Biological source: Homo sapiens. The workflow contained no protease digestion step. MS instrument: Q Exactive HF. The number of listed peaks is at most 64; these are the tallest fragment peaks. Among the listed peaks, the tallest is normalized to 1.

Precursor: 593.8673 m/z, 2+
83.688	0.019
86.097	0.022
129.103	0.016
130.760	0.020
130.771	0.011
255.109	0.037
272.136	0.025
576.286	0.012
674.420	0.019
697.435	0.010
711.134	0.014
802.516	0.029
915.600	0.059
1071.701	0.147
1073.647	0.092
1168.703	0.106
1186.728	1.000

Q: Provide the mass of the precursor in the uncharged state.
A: Computed: 1185.720 Da. Method: (m/z − 1.00728) × 2.

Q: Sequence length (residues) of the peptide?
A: It contains 10 residues.

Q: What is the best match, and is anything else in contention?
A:
- DRLKAIRTTL 98%

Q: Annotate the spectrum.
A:
p: 1186.73
y9: 1071.70
y8: 915.60
b2-NH3: 255.11
y7: 802.52
b2: 272.14
Imm-L/I: 86.10
y6: 674.42
b6: 697.44